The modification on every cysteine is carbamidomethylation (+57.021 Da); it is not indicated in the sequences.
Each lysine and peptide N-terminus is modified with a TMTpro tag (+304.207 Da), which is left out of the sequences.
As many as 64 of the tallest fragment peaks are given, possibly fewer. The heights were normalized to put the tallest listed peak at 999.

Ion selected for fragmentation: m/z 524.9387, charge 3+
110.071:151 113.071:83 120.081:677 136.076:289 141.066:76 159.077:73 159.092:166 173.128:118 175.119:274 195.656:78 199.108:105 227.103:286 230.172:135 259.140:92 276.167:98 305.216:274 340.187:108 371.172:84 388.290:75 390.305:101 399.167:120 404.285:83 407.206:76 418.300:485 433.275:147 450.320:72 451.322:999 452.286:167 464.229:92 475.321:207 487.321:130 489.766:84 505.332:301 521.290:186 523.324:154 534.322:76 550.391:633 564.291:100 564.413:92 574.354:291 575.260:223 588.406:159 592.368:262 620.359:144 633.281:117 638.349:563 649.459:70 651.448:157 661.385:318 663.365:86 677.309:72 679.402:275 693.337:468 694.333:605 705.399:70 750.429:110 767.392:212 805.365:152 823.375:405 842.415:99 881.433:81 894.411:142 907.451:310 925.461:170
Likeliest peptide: LSSSAEFT[Dehydrated]GMTR
Probability: 0.90
PTMs: dehydration on T8; Theoretical neutral mass: 1571.7938 Da; Error: +0.3 ppm; Share of listed intensity explained: 40%; Bond coverage: 10 of 11; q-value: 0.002; Measured neutral mass: 1571.794 Da; Order not shown by the fragments: F7-T8
Peak annotations: 120.081 immonium F; 175.119 y1; 259.140 y2-NH3; 276.167 y2; 305.216 intact tag; 390.305 a1; 407.206 y3; 418.300 b1; 464.229 y4; 487.321 b2-H2O; 505.332 b2; 574.354 b3-H2O; 592.368 b3; 661.385 b4-H2O; 677.309 y6-NH3; 679.402 b4; 694.333 y6; 750.429 b5; 805.365 y7-H2O; 823.375 y7; 894.411 y8

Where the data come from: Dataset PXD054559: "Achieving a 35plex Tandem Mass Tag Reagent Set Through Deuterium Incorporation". organism=Homo sapiens. Experimental condition: material: cells. Protease: trypsin. Precursors were fragmented using HCD.